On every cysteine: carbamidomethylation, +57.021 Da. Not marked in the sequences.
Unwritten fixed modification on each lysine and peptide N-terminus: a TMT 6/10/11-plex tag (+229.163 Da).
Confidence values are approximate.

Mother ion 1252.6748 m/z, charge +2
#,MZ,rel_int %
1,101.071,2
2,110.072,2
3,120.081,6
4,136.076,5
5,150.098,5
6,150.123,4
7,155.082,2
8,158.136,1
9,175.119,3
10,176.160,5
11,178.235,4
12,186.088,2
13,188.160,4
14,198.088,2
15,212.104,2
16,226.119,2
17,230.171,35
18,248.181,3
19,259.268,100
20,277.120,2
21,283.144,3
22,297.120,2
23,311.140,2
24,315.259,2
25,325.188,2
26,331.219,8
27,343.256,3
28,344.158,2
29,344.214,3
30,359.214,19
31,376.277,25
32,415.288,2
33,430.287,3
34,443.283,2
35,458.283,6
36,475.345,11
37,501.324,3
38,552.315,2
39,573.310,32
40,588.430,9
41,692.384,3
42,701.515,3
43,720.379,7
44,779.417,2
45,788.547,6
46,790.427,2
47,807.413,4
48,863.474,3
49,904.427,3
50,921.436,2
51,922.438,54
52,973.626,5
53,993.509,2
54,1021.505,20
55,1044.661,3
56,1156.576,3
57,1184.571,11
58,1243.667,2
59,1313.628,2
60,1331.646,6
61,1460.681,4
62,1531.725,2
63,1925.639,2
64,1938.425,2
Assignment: EVDFSDVYFEAGQSLLVK, secure, 99%
Formula: C110[13C]8H180N22[15N]2O35
Error: +3.9 ppm
Intensity explained: 65%
Cleavages seen: 16 of 17
Organism: Bacillus subtilis
Neutral mass: 2503.335 Da
Interpreted peaks: b6 at 922.438 | intact tag at 230.171 | b3 at 573.310 | y1 at 376.277 | b7 at 1021.505 | b1 at 359.214 | y2 at 475.345 | b8 at 1184.571 | y3 at 588.430 | a1 at 331.219 | b4 at 720.379 | Imm-F at 120.081 | y5 at 788.547 | b2 at 458.283 | b9 at 1331.646 | y7 at 973.626 | Imm-Y at 136.076 | b5 at 807.413 | b10 at 1460.681 | a2 at 430.287 | b6-H2O at 904.427 | y4 at 701.515 | y8 at 1044.661 | a4 at 692.384 | a8 at 1156.576 | YF-CO internal at 283.144 | FE internal at 277.120 | GQ internal at 186.088 | a7 at 993.509 | b11 at 1531.725 | precursor-H2O++ at 1243.667 | a5 at 779.417 | b9-H2O at 1313.628 | AGQS internal at 344.158 | YF internal at 311.140 | Imm-Q at 101.071

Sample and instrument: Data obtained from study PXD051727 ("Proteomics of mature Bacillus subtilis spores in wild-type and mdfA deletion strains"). The sample originates from Bacillus subtilis PY79. Experimental condition: strain: PY79; material: mature spores; extract: high pH reversed-phase peptide fraction; fraction: 4. The proteins underwent trypsin digestion. MS instrument: Orbitrap Fusion.